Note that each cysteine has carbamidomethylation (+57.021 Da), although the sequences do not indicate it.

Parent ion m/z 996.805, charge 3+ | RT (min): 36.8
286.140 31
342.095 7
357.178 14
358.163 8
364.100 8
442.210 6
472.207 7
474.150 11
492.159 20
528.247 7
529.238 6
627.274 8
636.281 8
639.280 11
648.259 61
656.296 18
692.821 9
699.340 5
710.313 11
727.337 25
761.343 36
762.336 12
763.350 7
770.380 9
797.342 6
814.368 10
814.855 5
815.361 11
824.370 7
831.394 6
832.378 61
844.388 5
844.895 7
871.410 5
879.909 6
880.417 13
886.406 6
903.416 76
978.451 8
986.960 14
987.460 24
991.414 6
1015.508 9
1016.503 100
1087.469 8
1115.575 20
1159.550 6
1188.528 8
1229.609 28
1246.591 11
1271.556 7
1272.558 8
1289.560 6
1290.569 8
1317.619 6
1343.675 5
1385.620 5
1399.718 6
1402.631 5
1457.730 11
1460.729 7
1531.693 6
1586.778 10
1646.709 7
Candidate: DVAAGNQASGDTTTLEDLNVLAALRQN[Deamidated]DD (prob. 90%)
Modifications: deamidation on N27
Species: Myxococcus xanthus
Observed mass: 2987.393 Da
Order not shown by the fragments: D1-A3, G5-N6, G10-T12, N27-D29
Peak labels: 286.140: b3, 357.178: b4, 358.163: int LED, 364.100: y3, 472.207: int EDLN, 474.150: y4-H2O, 492.159: y4, 528.247: b6, 639.280: b7-NH3, 648.259: y5, 656.296: b7, 699.340: a8, 710.313: b8-NH3, 727.337: b8, 761.343: y6, 797.342: b9-NH3, 814.368: b9, 815.361: y7-NH3, 832.378: y7, 886.406: y8-NH3, 903.416: y8, 1016.503: y9, 1087.469: b12, 1115.575: y10, 1188.528: b13, 1229.609: y11, 1271.556: b14-H2O, 1272.558: b14-NH3, 1289.560: b14, 1290.569: b14+i, 1385.620: b15-NH3, 1402.631: b15, 1457.730: y13, 1531.693: b16, 1586.778: y14, 1646.709: b17

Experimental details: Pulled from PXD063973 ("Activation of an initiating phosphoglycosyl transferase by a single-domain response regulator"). The sample originates from Myxococcus xanthus DK 1622. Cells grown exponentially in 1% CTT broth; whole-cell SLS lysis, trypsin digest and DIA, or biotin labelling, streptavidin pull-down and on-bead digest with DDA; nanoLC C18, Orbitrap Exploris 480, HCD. Conditions of this sample: strain: DK1622 background; material: cells. Peptides were generated by digestion with trypsin. Precursors were fragmented using HCD; instrument: Orbitrap Exploris 480.